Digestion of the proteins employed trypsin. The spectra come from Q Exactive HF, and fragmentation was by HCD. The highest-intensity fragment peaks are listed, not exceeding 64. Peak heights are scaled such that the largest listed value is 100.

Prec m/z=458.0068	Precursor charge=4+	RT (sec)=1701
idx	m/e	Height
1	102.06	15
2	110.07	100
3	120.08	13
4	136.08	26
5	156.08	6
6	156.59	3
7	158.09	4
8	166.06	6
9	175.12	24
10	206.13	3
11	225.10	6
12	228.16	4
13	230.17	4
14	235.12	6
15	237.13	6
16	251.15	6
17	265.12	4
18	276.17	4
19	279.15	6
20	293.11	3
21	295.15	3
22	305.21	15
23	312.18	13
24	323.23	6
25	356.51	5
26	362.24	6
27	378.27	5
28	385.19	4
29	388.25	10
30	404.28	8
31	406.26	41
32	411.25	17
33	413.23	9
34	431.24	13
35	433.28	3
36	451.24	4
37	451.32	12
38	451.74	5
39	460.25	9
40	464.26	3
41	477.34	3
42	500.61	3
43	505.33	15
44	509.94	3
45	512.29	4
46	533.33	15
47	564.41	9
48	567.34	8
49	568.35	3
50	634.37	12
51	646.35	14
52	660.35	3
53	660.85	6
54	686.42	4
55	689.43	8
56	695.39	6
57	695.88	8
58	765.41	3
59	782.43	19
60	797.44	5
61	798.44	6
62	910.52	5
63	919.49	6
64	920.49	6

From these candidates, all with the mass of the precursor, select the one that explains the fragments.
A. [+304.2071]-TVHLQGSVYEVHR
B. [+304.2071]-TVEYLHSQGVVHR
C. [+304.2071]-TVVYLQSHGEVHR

[+304.2071]-TVEYLHSQGVVHR, labeled B.

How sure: 99%
Annotation: 175.12 = y1, 312.18 = y2, 156.59 = y2 2+, 411.25 = y3, 206.13 = y3 2+, 567.34 = y5, 695.39 = y6, 782.43 = y7, 919.49 = y8, 460.25 = y8 2+, 406.26 = b1, 505.33 = b2, 634.37 = b3, 797.44 = b4, 910.52 = b5, 660.35 = b9 2+, 158.09 = y1-NH3, 295.15 = y2-NH3, 765.41 = y7-NH3, 451.24 = y8-H2O 2+, 378.27 = a1, 477.34 = a2, 225.10 = int(HS), 237.13 = int(VH), 251.15 = int(LH), 265.12 = int(EY-CO), 293.11 = int(EY), 102.06 = E immonium, 110.07 = H immonium, 136.08 = Y immonium, 305.21 = whole tag, 920.49 = y8 M+1